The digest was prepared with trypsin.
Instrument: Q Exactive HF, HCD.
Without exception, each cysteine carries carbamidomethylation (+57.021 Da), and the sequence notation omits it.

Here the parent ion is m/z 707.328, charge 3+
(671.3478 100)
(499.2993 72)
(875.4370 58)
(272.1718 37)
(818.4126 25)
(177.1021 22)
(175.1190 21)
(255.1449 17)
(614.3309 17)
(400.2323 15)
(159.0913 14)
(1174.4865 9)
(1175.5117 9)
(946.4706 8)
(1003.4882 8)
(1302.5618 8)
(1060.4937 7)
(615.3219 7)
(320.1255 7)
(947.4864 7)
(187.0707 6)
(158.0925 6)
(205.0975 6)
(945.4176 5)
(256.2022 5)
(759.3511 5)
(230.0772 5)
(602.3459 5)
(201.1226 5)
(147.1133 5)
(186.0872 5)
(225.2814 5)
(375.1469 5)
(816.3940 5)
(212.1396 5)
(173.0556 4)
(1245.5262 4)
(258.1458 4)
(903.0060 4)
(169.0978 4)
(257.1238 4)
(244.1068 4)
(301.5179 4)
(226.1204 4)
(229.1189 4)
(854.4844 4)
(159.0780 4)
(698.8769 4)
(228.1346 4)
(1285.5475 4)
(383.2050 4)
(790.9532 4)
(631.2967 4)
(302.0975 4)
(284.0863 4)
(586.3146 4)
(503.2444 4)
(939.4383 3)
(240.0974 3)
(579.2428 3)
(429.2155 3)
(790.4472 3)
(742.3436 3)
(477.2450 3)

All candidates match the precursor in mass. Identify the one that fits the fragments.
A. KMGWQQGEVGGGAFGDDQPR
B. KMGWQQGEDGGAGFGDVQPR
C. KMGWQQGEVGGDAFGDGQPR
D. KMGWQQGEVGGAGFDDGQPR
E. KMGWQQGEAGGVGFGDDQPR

It's B: KMGWQQGEDGGAGFGDVQPR. b and y ions with a match: 8 for A, 18 for B, 8 for C, 8 for D and 8 for E.

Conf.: confident, 99%
Labelled peaks: y6 at 671.3478; y4 at 499.2993; y8 at 875.4370; y2 at 272.1718; y7 at 818.4126; internal GF-CO at 177.1021; y1 at 175.1190; y2-NH3 at 255.1449; y5 at 614.3309; y3 at 400.2323; W immonium at 159.0913; b11 at 1174.4865; y9 at 946.4706; y10 at 1003.4882; b13 at 1302.5618; internal FGD at 320.1255; internal GE at 187.0707; y1-NH3 at 158.0925; internal GF at 205.0975; b8 at 945.4176; b6 at 759.3511; internal DGG at 230.0772; internal QG at 186.0872; internal MGW at 375.1469; b7 at 816.3940; internal DG at 173.0556; b12 at 1245.5262; internal QQ at 257.1238; internal GW at 244.1068; internal QP at 226.1204; internal GE-CO at 159.0780; internal VQ at 228.1346; b13-NH3 at 1285.5475; y3-NH3 at 383.2050; b5 at 631.2967; internal GED at 302.0975; internal GED-H2O at 284.0863; b4 at 503.2444; b11-NH3(2+) at 579.2428; y8-H2O(2+) at 429.2155; b6-NH3 at 742.3436